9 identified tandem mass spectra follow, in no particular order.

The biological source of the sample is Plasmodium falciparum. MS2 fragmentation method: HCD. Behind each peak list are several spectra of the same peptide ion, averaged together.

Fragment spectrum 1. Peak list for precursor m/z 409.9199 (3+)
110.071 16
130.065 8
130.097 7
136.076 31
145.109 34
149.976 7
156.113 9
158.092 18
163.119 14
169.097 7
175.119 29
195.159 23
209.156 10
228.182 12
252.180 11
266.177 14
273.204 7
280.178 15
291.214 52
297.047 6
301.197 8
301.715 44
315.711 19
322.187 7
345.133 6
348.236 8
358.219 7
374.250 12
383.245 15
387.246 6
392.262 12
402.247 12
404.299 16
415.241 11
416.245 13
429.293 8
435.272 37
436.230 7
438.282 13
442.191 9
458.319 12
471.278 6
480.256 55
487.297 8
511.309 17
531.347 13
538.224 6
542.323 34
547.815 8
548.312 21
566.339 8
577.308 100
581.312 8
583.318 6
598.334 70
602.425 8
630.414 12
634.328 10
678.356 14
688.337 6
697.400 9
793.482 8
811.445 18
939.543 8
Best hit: (+144.10)-K(+144.10)NVYFLR (0.98)
Calculated monoisotopic mass: 1226.7379 Da
Protein's organism: Plasmodium falciparum
Peaks accounted for: y4 (598.334), y3 (435.272), tag ion (145.109), Y immonium (136.076), y1 (175.119), b3++ (315.711), y6 (811.445), y1-NH3 (158.092), b2++ (266.177), b2 (531.347), b3 (630.414), b1++ (209.156), y5 (697.400), b4 (793.482), y4-NH3 (581.312), a3 (602.425)

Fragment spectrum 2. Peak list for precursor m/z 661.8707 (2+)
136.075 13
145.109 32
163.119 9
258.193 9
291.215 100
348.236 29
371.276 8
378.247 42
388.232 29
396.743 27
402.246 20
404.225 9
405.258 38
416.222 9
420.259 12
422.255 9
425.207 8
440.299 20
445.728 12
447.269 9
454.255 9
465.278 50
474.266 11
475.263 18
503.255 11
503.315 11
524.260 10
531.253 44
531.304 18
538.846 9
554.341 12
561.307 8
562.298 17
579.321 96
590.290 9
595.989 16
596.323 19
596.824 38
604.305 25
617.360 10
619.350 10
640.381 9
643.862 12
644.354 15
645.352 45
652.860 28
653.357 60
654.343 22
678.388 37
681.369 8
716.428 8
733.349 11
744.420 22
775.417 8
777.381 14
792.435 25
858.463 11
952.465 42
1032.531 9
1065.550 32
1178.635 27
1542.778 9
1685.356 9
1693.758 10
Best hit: (+144.10)-LLC(+57.02)NVNSSK(+144.10) (0.99)
Calculated monoisotopic mass: 1321.7268 Da
Peaks accounted for: y1 (291.215), y4 (579.321), parent-NH3++ (653.357), y3 (465.278), b4 (645.352), y2 (378.247), y7 (952.465), y5 (678.388), tag ion (145.109), y8 (1065.550), parent-H2O++ (652.860), y6 (792.435), b5 (744.420), b3 (531.304), y4-NH3 (562.298), a3 (503.315), b6 (858.463), a4 (617.360), y3-H2O (447.269), b1 (258.193), b8 (1032.531), y4-H2O (561.307), a5 (716.428), b2 (371.276)

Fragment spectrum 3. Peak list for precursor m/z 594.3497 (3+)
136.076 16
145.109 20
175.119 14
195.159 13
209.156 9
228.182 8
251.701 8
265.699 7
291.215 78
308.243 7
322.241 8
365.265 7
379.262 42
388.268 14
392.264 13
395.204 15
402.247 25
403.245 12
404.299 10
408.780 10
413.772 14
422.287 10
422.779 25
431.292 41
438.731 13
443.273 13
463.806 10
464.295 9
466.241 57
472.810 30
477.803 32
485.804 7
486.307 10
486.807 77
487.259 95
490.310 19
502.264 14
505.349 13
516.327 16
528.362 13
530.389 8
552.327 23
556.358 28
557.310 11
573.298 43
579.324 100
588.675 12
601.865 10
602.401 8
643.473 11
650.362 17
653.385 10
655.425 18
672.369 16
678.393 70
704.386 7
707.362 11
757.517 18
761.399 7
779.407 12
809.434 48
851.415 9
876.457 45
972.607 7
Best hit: (+144.10)-K(+144.10)LLNSQMVLAGYR (0.99)
Calculated monoisotopic mass: 1780.0273 Da
Peaks accounted for: y5 (579.324), b6++ (486.807), y6 (678.393), y4 (466.241), y7 (809.434), b4++ (379.262), b6-H2O++ (477.803), b5++ (422.779), b7++ (552.327), tag ion (145.109), b4 (757.517), Y immonium (136.076), y3 (395.204), b5-H2O++ (413.772), y1 (175.119), parent-NH3+++ (588.675), b3 (643.473), b8++ (601.865), b1++ (209.156), b3++ (322.241), b2 (530.389), b6 (972.607), b2++ (265.699)

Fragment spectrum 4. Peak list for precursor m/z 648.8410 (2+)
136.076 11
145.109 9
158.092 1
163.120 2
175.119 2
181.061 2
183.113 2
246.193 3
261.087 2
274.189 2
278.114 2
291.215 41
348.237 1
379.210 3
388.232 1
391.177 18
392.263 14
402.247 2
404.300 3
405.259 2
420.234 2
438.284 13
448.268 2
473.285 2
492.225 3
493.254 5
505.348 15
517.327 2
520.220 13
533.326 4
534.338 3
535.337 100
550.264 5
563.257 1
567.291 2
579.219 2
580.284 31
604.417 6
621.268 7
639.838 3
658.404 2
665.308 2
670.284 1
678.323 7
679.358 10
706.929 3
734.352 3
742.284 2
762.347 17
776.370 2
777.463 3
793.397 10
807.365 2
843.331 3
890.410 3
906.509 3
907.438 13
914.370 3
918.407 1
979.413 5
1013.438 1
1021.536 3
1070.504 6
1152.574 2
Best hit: (+144.10)-MDEEIPFK(+144.10) (0.99)
Calculated monoisotopic mass: 1295.6675 Da
Peaks accounted for: y3 (535.337), y1 (291.215), b2 (391.177), b5 (762.347), y2 (438.284), b3 (520.220), tag ion (145.109), a3 (492.225), y6 (906.509), a5 (734.352), y5 (777.463), parent-H2O++ (639.838), y7 (1021.536), y3-H2O (517.327), y1-NH3 (274.189)

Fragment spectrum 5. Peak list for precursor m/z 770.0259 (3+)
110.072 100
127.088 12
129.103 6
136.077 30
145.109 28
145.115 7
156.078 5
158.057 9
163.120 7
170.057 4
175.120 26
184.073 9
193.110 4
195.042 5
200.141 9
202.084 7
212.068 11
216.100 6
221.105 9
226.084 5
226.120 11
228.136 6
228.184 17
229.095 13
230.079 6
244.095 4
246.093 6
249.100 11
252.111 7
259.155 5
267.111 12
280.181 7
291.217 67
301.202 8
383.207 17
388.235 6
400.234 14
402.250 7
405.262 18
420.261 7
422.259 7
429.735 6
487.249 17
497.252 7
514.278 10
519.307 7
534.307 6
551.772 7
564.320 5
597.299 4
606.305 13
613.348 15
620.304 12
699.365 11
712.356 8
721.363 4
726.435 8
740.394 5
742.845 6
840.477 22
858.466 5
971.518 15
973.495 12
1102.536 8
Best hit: (+144.10)-K(+144.10)NET(+79.97)DDEHMNIVNPQR (0.99)
Calculated monoisotopic mass: 2307.0558 Da
Peaks accounted for: H immonium (110.072), tag ion (145.109), y1 (175.120), y7 (840.477), b6-H3PO4++ (487.249), y3-NH3 (383.207), y5 (613.348), y8 (971.518), y3 (400.234), b6-H3PO4 (973.495), b8-H3PO4++ (620.304), y4 (514.278), y6 (726.435), b7-H3PO4 (1102.536), b7-H3PO4++ (551.772), y4-NH3 (497.252), b5-H3PO4++ (429.735), b10-H3PO4++ (742.845), b5-H3PO4 (858.466)

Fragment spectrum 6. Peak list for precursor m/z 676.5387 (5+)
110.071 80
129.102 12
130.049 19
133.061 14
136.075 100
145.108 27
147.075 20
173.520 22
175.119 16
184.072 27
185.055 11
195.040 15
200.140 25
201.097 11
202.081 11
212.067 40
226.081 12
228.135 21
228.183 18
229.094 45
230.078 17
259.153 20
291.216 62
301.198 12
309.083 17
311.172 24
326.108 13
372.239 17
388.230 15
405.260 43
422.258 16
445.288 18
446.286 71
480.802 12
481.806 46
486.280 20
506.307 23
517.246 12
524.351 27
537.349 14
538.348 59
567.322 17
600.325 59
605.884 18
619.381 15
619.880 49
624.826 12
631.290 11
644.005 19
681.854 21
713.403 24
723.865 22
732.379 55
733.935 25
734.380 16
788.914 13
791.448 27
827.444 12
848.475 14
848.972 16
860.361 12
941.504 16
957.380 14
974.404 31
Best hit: (+144.10)-K(+144.10)K(+144.10)SDAIYIDDNESNNNNNYNNTNK(+144.10) (0.90)
Calculated monoisotopic mass: 3377.6571 Da
Peaks accounted for: Y immonium (136.075), b4++ (446.286), y1 (291.216), b6++ (538.348), b7++ (619.880), b5++ (481.806), y2 (405.260), tag ion (145.108), b10++ (791.448), b9++ (733.935), y3 (506.307), b11++ isotope (848.972), y2-NH3 (388.230), b11++ (848.475)

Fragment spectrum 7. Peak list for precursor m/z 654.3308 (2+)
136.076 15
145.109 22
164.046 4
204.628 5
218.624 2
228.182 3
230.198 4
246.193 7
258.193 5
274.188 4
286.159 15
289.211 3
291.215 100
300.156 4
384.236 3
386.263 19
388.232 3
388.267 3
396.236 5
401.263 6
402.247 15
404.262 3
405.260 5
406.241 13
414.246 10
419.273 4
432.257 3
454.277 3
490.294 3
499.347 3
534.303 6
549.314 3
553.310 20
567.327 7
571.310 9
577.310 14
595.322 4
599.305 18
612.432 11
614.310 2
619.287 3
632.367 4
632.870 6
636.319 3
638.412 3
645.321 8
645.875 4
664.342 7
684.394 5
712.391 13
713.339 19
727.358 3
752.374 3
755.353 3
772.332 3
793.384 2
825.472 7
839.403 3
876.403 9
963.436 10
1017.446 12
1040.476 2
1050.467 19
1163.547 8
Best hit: (+144.10)-ISSYC(+57.02)FDK(+144.10) (0.99)
Calculated monoisotopic mass: 1306.6471 Da
Peaks accounted for: y1 (291.215), tag ion (145.109), y3 (553.310), y4 (713.339), y7 (1050.467), Y immonium (136.076), b4-H2O (577.310), y2 (406.241), b7 (1017.446), b3-H2O (414.246), y6 (963.436), y5 (876.403), parent-H2O++ (645.321), a4 (567.327), b1 (258.193), y1-NH3 (274.188), b4 (595.322), a1 (230.198), b3 (432.257), b5 (755.353), a5 (727.358), y2-H2O (388.232), a3 (404.262)

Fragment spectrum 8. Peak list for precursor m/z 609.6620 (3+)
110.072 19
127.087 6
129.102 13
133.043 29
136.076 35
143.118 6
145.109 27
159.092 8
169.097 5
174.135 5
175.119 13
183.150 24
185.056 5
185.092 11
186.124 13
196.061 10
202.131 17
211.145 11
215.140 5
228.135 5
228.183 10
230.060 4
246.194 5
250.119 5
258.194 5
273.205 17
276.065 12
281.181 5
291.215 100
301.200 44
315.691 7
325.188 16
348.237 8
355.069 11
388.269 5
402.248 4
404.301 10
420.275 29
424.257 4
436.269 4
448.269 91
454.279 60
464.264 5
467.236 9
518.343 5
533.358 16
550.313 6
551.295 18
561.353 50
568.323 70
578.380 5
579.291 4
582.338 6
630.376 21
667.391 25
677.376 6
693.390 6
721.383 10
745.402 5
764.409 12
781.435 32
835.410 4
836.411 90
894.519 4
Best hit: (+144.10)-GVFLC(+57.02)DPLNVNYK(+144.10) (0.99)
Calculated monoisotopic mass: 1825.9640 Da
Peaks accounted for: y1 (291.215), b3 (448.269), b6 (836.411), y3 (568.323), y2 (454.279), b4 (561.353), b2 (301.200), Y immonium (136.076), y5 (781.435), C(cam) immonium (133.043), a3 (420.275), tag ion (145.109), y4 (667.391), int PL-CO (183.150), y3-NH3 (551.295), b1 (202.131), a2 (273.205), int PLN (325.188), a4 (533.358), int C(+57.02)D (276.065), y5-NH3 (764.409), int PL (211.145), b5 (721.383), y3-H2O (550.313), a5 (693.390), a1 (174.135), int LN (228.135), y6 (894.519), y2-H2O (436.269), int PLNV (424.257)

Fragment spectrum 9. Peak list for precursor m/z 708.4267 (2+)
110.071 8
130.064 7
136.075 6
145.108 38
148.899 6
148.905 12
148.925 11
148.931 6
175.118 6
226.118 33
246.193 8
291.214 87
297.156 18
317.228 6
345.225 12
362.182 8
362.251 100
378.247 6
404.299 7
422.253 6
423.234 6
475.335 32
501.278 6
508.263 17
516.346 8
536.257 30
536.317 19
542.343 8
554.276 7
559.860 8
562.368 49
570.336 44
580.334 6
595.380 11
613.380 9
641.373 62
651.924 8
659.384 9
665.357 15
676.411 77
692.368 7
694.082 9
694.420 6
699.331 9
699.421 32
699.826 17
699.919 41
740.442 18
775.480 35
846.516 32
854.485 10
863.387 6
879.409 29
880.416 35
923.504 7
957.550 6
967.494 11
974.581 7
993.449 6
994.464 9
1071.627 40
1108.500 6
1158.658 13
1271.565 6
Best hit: (+144.10)-LSPQAVNSIAK(+144.10) (0.99)
Calculated monoisotopic mass: 1414.8387 Da
Peaks accounted for: y2 (362.251), y1 (291.214), y5 (676.411), b5 (641.373), y4 (562.368), b4 (570.336), parent-NH3++ (699.919), y9 (1071.627), tag ion (145.108), y6 (775.480), int PQ (226.118), parent-H2O++ (699.421), y3 (475.335), y7 (846.516), y9++ (536.317), b6 (740.442), int PQA (297.156), y10 (1158.658), b2 (345.225), b7 (854.485), a5 (613.380), y5-NH3 (659.384), a4 (542.343), y8 (974.581), b8-H2O (923.504), y8-NH3 (957.550), a2 (317.228)